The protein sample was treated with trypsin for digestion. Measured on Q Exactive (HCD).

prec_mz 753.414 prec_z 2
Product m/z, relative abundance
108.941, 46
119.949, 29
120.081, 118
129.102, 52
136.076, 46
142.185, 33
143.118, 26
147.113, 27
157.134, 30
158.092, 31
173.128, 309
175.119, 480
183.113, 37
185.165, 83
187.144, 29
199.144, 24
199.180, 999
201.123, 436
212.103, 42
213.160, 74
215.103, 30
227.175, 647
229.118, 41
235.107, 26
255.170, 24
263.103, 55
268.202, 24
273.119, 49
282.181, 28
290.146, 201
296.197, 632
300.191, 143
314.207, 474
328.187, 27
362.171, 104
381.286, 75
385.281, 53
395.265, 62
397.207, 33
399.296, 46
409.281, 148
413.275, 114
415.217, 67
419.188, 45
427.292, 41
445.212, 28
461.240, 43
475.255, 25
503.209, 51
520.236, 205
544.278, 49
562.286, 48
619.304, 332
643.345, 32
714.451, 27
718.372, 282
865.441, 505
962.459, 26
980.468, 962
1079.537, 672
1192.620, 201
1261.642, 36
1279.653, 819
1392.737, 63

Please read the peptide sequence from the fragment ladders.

The precursor appears at m/z 753.414 with charge 2+; its neutral mass is 1504.813 Da.

y series read C-terminus first; origin at water plus a proton (19.018):
y1 175.119: +156.101 = R
y2 290.146: +115.027 = D
y3 419.188: +129.042 = E
y4 520.236: +101.048 = T
y5 619.304: +99.068 = V
y6 718.372: +99.068 = V
y7 865.441: +147.069 = F
y8 980.468: +115.027 = D
y9 1079.537: +99.069 = V
y10 1192.620: +113.083 = L/I
y11 1279.653: +87.033 = S
y12 1392.737: +113.084 = L/I
MH+ exceeds the last y ion by 113.08, corresponding to L/I

Beginning at a proton (1.007), read the b ions from the N-terminus:
b2 227.175: +226.168 = a mass that would fit L/I + L/I
b3 314.207: +87.032 = S
b4 427.292: +113.085 = L/I

Matched peptide: ILSLVDFVVTEDR. Calculated mass: 1504.814 Da. Telling L from I takes more than these masses.

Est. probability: 99%
Peaks accounted for:
* 175.119 = y1
* 290.146 = y2
* 419.188 = y3
* 520.236 = y4
* 619.304 = y5
* 718.372 = y6
* 865.441 = y7
* 980.468 = y8
* 1079.537 = y9
* 1192.620 = y10
* 1279.653 = y11
* 1392.737 = y12
* 227.175 = b2
* 314.207 = b3
* 427.292 = b4
* 158.092 = y1-NH3
* 273.119 = y2-NH3
* 503.209 = y4-NH3
* 962.459 = y8-H2O
* 1261.642 = y11-H2O
* 296.197 = b3-H2O
* 409.281 = b4-H2O
* 199.180 = a2
* 399.296 = a4
* 173.128 = int LS-CO
* 183.113 = int LS-H2O
* 185.165 = int LV-CO
* 199.144 = int VV
* 201.123 = int LS
* 213.160 = int LV
* 215.103 = int VD
* 235.107 = int DF-CO
* 263.103 = int DF
* 282.181 = int SLV-H2O
* 300.191 = int SLV
* 328.187 = int LVD
* 362.171 = int VDF
* 413.275 = int LSLV
* 415.217 = int SLVD
* 461.240 = int VDFV
* 475.255 = int LVDF
* 120.081 = immonium F